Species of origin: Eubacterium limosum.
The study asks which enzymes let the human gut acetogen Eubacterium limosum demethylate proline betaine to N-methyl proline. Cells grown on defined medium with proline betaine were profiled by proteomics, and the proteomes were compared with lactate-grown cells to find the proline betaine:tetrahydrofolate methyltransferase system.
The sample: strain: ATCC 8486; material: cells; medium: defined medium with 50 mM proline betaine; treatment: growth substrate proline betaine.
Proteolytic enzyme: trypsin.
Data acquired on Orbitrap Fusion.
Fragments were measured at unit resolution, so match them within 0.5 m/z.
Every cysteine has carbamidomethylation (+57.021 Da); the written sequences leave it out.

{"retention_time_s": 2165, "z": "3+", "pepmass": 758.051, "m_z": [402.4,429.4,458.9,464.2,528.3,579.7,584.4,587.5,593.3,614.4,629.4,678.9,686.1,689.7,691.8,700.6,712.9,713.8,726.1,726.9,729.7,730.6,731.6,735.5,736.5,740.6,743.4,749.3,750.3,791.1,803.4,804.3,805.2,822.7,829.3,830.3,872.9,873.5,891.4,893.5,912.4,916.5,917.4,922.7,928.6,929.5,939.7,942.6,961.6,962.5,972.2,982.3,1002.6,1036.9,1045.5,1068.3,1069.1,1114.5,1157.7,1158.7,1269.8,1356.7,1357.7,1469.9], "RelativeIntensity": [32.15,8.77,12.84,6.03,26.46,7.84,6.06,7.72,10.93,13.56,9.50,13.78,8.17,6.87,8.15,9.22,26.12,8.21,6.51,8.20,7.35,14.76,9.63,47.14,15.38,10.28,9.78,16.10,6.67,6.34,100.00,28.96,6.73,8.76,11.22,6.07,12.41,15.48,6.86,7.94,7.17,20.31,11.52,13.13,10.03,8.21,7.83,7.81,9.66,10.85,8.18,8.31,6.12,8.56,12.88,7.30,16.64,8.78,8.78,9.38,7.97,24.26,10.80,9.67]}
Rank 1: SIEVVTEGGEILELPIEECR
Est. probability: 0.99
PTMs: only the fixed ones | Molecular formula: C97H162N24O36S | Calculated mass: 2271.1304 Da | Bond coverage: 12 of 19 | Source protein: UDP-N-acetylenolpyruvoylglucosamine reductase (murB, A0AAC9QVK2) | Location: 153-172 | Precursor neutral mass: 2271.131 Da
Marked peaks: 402.4 -> y6++, 429.4 -> b4, 458.9 -> y7++, 464.2 -> y3, 528.3 -> b5, 593.3 -> y4, 614.4 -> b12++, 629.4 -> b6, 678.9 -> b13++, 729.7 -> y12++, 735.5 -> b14++, 803.4 -> y6, 804.3 -> y6 isotope, 822.7 -> y14++, 872.9 -> y15++, 916.5 -> y7, 917.4 -> y7 isotope, 922.7 -> y16++, 972.2 -> y17++, 1036.9 -> y18++, 1045.5 -> y8, 1114.5 -> b11, 1158.7 -> y9, 1356.7 -> b13, 1357.7 -> b13 isotope, 1469.9 -> b14